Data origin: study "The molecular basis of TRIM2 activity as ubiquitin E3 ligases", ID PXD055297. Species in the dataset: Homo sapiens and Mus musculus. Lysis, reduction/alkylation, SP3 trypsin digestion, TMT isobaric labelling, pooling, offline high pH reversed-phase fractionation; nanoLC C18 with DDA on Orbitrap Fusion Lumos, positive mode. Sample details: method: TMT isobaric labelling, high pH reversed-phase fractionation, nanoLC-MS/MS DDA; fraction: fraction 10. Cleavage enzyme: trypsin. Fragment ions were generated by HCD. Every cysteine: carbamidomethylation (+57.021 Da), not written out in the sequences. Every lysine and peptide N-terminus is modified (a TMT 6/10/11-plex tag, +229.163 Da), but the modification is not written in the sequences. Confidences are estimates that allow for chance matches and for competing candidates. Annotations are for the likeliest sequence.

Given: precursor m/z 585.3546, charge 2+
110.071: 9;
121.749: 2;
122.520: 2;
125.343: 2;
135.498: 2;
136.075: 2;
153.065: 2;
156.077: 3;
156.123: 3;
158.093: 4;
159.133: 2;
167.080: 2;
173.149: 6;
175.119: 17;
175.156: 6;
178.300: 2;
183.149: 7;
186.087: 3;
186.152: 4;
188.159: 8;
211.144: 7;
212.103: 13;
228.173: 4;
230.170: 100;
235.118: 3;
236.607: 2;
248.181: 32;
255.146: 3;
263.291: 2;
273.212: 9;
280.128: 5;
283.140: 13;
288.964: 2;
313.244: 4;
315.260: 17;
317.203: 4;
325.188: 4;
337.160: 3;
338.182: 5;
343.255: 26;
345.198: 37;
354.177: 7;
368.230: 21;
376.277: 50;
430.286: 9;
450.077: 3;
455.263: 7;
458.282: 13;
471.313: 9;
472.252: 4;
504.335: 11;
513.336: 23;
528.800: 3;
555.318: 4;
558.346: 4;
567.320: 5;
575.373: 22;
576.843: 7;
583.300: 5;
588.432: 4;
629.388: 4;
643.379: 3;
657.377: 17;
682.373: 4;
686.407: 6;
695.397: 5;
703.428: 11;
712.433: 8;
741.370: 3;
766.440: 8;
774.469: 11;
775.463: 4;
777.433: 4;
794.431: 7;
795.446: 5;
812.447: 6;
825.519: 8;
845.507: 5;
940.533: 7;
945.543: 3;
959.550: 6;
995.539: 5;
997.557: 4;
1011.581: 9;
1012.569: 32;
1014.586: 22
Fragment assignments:
110.07	Imm-H
230.17	cleaved tag
317.20	a1
345.20	b1
376.28	y1
430.29	a2
458.28	b2
513.34	y2
576.84	precursor-NH3++
657.38	b5
712.43	y5
766.44	a6
794.43	b6
825.52	y6
Top hit: DIAAGHK
Confidence in the match: 0.75
Alternatives: nothing close